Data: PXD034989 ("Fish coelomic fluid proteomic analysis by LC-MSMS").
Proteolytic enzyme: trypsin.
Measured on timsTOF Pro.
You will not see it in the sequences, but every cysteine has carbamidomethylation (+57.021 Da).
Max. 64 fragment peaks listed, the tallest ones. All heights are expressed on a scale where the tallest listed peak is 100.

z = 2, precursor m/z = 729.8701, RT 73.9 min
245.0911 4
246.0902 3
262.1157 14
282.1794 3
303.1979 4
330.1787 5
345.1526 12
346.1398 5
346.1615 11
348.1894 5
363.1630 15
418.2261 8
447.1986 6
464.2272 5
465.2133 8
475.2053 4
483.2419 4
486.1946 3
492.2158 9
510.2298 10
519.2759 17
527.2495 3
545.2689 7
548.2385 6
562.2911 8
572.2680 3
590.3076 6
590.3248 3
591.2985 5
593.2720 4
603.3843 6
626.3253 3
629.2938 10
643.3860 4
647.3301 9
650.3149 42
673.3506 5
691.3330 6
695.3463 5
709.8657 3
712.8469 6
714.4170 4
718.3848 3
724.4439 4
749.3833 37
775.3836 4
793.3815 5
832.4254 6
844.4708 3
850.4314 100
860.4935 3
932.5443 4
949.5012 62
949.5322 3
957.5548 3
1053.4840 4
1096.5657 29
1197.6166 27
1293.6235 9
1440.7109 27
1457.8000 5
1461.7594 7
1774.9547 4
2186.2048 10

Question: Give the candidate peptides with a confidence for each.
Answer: FNTFVTVMTDVGK
Confidence in the match: almost certain

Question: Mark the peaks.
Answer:
ion	m/z
y8	850.4314
y9	949.5012
y6	650.3149
y7	749.3833
y10	1096.5657
y11	1197.6166
y5	519.2759
b3	363.1630
b2	262.1157
b3-H2O	345.1526
b4	510.2298
y12-H2O++	647.3301
b4-H2O	492.2158
y4	418.2261
y8-H2O	832.4254
y11-H2O++	590.3076
int. TFV-H2O	330.1787
b5-H2O	591.2985
b3-NH3	346.1398
int. TFV	348.1894
b2-NH3	245.0911
y3	303.1979